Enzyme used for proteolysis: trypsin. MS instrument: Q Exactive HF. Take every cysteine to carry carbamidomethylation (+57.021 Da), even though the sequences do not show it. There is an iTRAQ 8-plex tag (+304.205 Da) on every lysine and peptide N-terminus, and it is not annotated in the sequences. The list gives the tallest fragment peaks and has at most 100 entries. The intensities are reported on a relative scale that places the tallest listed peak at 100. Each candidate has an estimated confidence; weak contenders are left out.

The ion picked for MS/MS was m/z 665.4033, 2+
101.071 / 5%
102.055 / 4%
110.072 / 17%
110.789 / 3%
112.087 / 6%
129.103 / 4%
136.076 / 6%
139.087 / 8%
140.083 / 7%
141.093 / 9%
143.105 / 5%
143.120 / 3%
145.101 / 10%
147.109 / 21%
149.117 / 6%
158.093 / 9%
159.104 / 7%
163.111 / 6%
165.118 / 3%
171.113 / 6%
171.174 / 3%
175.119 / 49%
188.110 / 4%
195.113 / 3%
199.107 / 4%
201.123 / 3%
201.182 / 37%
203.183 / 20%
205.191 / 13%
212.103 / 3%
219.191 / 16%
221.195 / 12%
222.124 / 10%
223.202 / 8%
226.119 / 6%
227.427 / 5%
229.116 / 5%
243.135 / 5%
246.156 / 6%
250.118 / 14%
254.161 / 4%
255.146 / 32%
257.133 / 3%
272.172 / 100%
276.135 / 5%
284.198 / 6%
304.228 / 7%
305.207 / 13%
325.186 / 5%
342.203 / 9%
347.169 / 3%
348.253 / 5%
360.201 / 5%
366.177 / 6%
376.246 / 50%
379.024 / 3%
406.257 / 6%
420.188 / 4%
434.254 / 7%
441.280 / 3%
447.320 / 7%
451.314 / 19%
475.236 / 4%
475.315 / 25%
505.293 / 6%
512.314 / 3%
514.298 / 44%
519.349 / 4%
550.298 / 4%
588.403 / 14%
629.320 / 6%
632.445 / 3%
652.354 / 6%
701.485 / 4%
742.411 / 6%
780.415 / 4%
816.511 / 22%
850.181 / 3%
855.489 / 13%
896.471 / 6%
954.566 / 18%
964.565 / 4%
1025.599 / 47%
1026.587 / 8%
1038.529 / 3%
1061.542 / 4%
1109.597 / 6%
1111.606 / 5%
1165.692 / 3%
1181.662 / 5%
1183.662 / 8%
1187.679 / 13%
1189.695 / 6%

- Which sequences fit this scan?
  {"AVLLDLEPR": "99%"}

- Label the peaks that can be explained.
  272.172 -> y2 | 376.246 -> b1 | 175.119 -> y1 | 514.298 -> y4 | 255.146 -> y2-NH3 | 475.315 -> b2 | 816.511 -> b5 | 954.566 -> y8 | 588.403 -> b3 | 855.489 -> y7 | 342.203 -> int LLD | 158.093 -> y1-NH3 | 447.320 -> a2 | 629.320 -> y5 | 112.087 -> immonium R-NH3 | 742.411 -> y6 | 243.135 -> int LE | 348.253 -> a1 | 229.116 -> int LD | 701.485 -> b4 | 254.161 -> y2-H2O | 102.055 -> immonium E | 201.123 -> int LD-CO